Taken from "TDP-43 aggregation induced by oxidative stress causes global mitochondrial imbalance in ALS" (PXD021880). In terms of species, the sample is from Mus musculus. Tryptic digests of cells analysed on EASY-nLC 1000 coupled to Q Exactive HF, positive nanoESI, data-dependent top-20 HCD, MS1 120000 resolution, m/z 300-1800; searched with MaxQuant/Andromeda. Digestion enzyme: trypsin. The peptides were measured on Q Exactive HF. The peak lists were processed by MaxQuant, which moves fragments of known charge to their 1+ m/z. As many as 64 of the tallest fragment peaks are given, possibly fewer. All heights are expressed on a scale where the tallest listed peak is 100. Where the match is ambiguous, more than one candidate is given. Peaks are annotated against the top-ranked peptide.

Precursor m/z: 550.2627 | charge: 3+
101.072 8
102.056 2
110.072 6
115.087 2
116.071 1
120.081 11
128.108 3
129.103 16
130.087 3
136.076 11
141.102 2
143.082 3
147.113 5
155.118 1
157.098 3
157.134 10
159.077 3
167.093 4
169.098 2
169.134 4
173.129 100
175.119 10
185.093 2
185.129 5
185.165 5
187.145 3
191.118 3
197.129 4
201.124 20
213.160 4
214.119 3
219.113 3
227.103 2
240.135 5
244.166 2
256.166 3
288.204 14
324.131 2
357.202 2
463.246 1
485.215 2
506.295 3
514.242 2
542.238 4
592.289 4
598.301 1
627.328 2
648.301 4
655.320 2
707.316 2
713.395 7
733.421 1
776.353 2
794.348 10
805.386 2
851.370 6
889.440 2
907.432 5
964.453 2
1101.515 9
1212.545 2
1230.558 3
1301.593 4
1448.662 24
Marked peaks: y1 = 175.119 | y3 = 463.246 | y4 = 592.289 | y5 = 707.316 | y6 = 794.348 | y7 = 907.432 | y8 = 1101.515 | y9 = 1230.558 | y10 = 1301.593 | y11 = 1448.662 | b2 = 201.124 | y9-H2O = 1212.545 | a2 = 173.129 | internal-FA-CO = 191.118 | internal-FA = 219.113 | internal-EH(cam) = 324.131 | internal-FAEH(cam) = 542.238 | imm(E) = 102.056 | imm(H) = 110.072 | imm(F) = 120.081
Top candidate: TVFAEH(cam)ISDEC(cam)KR - likely, 65%
Neutral mass: 1647.766 Da